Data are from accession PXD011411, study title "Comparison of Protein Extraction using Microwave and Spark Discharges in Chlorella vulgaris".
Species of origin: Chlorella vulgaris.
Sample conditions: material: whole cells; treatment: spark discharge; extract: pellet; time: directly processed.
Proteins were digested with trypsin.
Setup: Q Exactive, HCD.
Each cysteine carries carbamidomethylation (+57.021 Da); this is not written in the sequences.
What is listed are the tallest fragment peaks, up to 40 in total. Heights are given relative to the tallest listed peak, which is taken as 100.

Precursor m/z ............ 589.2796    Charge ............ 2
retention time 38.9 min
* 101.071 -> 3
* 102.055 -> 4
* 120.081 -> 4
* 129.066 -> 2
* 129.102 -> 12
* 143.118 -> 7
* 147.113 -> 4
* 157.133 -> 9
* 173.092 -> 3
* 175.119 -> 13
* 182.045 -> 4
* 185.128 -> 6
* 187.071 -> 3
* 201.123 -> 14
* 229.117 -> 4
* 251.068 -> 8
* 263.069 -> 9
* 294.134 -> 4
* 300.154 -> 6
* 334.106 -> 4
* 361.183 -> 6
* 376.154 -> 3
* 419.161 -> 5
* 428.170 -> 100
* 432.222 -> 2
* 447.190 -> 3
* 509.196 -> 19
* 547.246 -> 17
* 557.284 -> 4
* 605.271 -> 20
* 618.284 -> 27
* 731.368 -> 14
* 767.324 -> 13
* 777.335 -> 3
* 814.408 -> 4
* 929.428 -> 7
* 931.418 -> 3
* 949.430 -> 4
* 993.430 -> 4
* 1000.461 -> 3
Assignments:
y1: 175.119
y3: 361.183
y5: 547.246
y6: 618.284
y7: 731.368
y9: 993.430
b2: 185.128
b3: 300.154
b4: 447.190
y8-CH4SO: 814.408
y9-CH4SO: 929.428
a2: 157.133
parent-CH4SO^2: 557.284
internal ADM[Oxidation]: 334.106
internal DM[Oxidation]L: 376.154
imm(E): 102.055
Top hit: LADM[Oxidation]LAGEGER (confidence 99%)
Chemical formula: C47H80N14O19S; Mass error: +0.1 ppm; Share of listed intensity explained: 34%; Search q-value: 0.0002; Neutral mass: 1176.545 Da; Residues the ladder does not order: L1-A2, G7-E8, G9-E10